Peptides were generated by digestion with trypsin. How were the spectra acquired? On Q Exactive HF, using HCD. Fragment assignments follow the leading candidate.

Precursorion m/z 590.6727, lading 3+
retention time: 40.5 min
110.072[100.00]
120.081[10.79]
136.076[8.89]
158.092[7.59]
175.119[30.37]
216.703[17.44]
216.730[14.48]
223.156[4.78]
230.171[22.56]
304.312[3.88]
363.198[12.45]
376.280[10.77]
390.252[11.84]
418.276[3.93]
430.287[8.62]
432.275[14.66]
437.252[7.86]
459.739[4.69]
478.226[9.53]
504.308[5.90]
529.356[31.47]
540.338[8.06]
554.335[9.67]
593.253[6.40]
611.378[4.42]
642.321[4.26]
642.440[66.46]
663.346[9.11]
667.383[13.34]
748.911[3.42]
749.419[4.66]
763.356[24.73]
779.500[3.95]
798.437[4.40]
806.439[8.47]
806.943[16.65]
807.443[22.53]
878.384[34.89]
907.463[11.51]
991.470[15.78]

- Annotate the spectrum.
  175.119	y1 +R
437.252	y3 +YV
663.346	y5 +PE
907.463	y7 +PF
432.275	b3++ +(+229.16)-FK(+229.16)E
554.335	b5++ +PF
667.383	b7++ +PE
748.911	b8++ +Y
158.092	y1-NH3
120.081	imm F
136.076	imm Y
230.171	intact tag
749.419	b8++ isotope

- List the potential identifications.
  1) (+229.16)-FK(+229.16)EPFPEYVR [99%]
Probable co-eluting peptide: (+229.16)-TVVLHIDGLDDTSR (3+), giving y3 363.198, b2 430.287, y4 478.226, b3 529.356, y5 593.253, b4 642.440, y7 763.356, b5 779.500, y8 878.384, y9 991.470